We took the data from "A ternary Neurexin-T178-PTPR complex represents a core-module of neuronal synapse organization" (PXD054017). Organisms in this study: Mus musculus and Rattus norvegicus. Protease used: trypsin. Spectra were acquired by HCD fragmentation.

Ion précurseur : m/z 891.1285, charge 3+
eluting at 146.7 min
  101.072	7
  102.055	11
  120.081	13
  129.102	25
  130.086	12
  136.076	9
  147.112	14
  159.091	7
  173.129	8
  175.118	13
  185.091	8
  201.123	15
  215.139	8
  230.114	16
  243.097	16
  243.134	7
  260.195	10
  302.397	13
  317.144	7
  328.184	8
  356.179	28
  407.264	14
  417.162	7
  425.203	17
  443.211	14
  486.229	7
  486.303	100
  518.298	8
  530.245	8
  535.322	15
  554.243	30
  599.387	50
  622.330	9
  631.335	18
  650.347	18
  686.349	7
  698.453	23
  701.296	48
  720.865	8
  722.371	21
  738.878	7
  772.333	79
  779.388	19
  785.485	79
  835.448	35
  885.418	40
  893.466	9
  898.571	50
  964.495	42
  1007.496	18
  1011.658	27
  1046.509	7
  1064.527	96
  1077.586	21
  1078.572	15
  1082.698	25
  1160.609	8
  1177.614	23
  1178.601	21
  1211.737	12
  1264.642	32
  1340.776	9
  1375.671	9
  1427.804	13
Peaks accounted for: 147.11 [y1 +K], 260.20 [y2 +L], 407.26 [y3 +F], 535.32 [y4 +Q], 650.35 [y5 +D], 779.39 [y6 +E], 1007.50 [y8 +DL], 1064.53 [y9 +G], 1177.61 [y10 +L], 1264.64 [y11 +S], 722.37 [b6], 835.45 [b7 +I], 964.50 [b8 +E], 1077.59 [b9 +L], 1178.60 [b10 +T], 129.10 [y1-H2O], 130.09 [y1-NH3], 518.30 [y4-NH3], 1046.51 [y9-H2O], 1375.67 [y12-NH3], 1160.61 [b10-H2O], 631.34 [b11-H2O²⁺], 738.88 [b13-H2O²⁺], 317.14 [internal-TQS], 101.07 [immonium Q], 102.06 [immonium E], 120.08 [immonium F], 136.08 [immonium Y], 1078.57 [b9 M+1]
ID: KEYTSLIELTTQSLGDLEDQFLK
Probability: 99%
Alternative assignments: none
Mods: none; Matched intensity: 40%; Bonds covered: 15 of 22; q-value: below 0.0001; Protein: Nesprin-1 (Syne1, Q6ZWR6); Measured neutral mass: 2670.364 Da; Order taken from the database: K1-L6, T11-Q12, D16-L17